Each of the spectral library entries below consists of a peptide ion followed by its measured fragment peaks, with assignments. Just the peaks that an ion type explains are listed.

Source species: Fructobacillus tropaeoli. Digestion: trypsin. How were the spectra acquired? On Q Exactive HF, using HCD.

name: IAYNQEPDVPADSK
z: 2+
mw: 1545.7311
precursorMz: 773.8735
mz: [70.066, 84.082, 86.097, 101.071, 129.103, 136.076, 147.112, 157.134, 185.128, 207.113, 234.146, 235.107, 243.110, 258.110, 278.113, 284.123, 312.154, 348.191, 349.168, 406.171, 499.251, 517.261, 616.330, 828.411]
intensity: [12, 10, 50, 10, 6, 77, 8, 22, 36, 9, 27, 7, 14, 13, 18, 13, 12, 8, 7, 10, 8, 100, 9, 14]
assignment: ["immonium P", "immonium K-17", "immonium L/I", "immonium Q", "y1-18", "immonium Y", "y1", "a2", "b2", "int. AY-28", "y2", "int. AY", "int. NQ", "int. QE", "int. YN", "int. PAD", "int. PDV", "b3", "y3", "int. YNQ", "y5-18", "y5", "y6", "y8"]
Confidence: 0.99

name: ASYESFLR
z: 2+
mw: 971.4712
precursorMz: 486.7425
mz: [60.045, 86.097, 120.081, 131.081, 136.076, 159.076, 175.119, 223.107, 251.102, 265.118, 271.176, 288.204, 293.113, 304.129, 435.270, 522.303, 633.334, 651.345, 814.404]
intensity: [6, 54, 8, 24, 100, 17, 19, 24, 4, 14, 5, 4, 9, 6, 6, 41, 7, 28, 6]
assignment: ["immonium S", "immonium L/I", "immonium F", "a2", "immonium Y", "b2", "y1", "int. SY-28", "int. SY", "int. YE-28", "y2-17", "y2", "int. YE", "b3-18", "y3", "y4", "y5-18", "y5", "y6"]
Confidence: 0.99

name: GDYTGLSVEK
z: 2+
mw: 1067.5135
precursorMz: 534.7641
mz: [72.081, 74.061, 84.045, 84.081, 86.097, 88.040, 129.102, 130.087, 136.076, 145.061, 147.113, 173.056, 237.123, 258.145, 265.118, 276.156, 336.119, 375.223, 419.157, 462.257, 632.361, 733.409]
intensity: [10, 3, 3, 15, 16, 2, 13, 6, 100, 6, 10, 7, 7, 9, 6, 8, 3, 5, 2, 8, 19, 9]
assignment: ["immonium V", "immonium T", "immonium E-18", "immonium K-17", "immonium L/I", "immonium D", "y1-18", "y1-17", "immonium Y", "a2", "y1", "b2", "int. YT-28", "y2-18", "int. YT", "y2", "b3", "y3", "b4-18", "y4", "y6", "y7"]
Confidence: 0.99

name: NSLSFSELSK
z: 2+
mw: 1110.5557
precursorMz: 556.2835
mz: [60.045, 84.045, 84.081, 86.097, 87.056, 120.081, 129.102, 130.086, 147.113, 173.128, 174.087, 201.123, 202.082, 234.144, 297.155, 315.166, 347.229, 563.300, 710.368, 797.399]
intensity: [6, 9, 12, 100, 13, 15, 10, 8, 11, 7, 17, 6, 16, 10, 6, 7, 5, 5, 4, 6]
assignment: ["immonium S", "immonium E-18", "immonium K-17", "immonium L/I", "a1", "immonium F", "y1-18", "y1-17", "y1", "int. SL-28", "a2", "int. SL", "b2", "y2", "b3-18", "b3", "y3", "y5", "y6", "y7"]
Confidence: 0.99

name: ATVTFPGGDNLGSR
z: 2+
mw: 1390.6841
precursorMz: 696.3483
mz: [70.066, 72.081, 86.097, 120.081, 145.097, 155.082, 173.092, 173.128, 175.119, 183.113, 201.123, 221.128, 231.113, 249.123, 254.150, 272.159, 302.150, 319.171, 355.197, 373.207, 403.197, 436.714, 502.266, 546.299, 775.370, 872.419]
intensity: [27, 100, 22, 26, 11, 15, 39, 16, 11, 17, 27, 19, 9, 7, 46, 6, 13, 7, 54, 30, 20, 12, 14, 22, 10, 35]
assignment: ["immonium P", "immonium V", "immonium L/I", "immonium F", "a2", "b2-18", "b2", "int. TV-28", "y1", "int. TV-18", "int. TV", "int. TF-28", "int. TF-18", "int. TF", "b3-18", "b3", "int. FPG", "y3", "b4-18", "b4", "int. TFPG", "y9^2+", "b5-18", "y5", "y8", "y9"]
Confidence: 0.99